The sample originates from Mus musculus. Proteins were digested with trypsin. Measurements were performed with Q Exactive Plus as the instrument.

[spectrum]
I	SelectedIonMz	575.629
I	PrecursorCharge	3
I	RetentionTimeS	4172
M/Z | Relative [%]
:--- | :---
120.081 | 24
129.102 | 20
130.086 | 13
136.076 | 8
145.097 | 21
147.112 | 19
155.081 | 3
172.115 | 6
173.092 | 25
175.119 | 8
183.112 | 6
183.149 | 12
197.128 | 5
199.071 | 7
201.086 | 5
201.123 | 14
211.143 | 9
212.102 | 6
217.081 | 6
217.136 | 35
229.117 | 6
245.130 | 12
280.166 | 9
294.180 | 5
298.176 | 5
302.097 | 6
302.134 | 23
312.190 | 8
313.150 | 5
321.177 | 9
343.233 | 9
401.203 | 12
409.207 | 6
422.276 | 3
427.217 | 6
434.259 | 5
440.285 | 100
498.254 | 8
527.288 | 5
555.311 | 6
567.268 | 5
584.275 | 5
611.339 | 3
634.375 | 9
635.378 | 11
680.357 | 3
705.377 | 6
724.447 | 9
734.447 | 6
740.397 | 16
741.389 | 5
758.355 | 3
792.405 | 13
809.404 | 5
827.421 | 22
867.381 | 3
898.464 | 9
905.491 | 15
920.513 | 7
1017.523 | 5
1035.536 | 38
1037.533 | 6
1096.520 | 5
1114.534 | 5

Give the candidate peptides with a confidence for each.
TAEVPLSEASGQDPPVK, 99%

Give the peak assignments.
y4 440.285; b2 173.092; b3 302.134; a2 145.097; y1-18 129.102; y1 147.112; y7 740.397; int. LS 201.123; y1-17 130.086; b4 401.203; int. PL-28 183.149; y3 343.233; int. PL 211.143; int. PLS-18 280.166; b5 498.254; int. SE-18 199.071; y5 555.311; int. LS-18 183.112; int. EV 229.117; int. PLSE 427.217; int. DPPV 409.207; int. SE 217.081; int. PPV 294.180; y11 1114.534; int. VP 197.128; int. AE 201.086; b8-18 809.404; y11-18 1096.520; int. PLS 298.176; y4-18 422.276; b7-18 680.357; b6 611.339; b2-18 155.081

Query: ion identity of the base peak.
The ion y4 accounts for m/z 440.285: the last 4 residues (PPVK), charge 1+.

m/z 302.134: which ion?
For m/z 302.134, the assignment is b3: the first 3 residues (TAE), charge 1+.

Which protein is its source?
DNA-binding protein Rfx5 (Rfx5, Q9JL61), residues 475 to 491.

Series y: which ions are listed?
y1, y3, y4, y5, y7 and y11.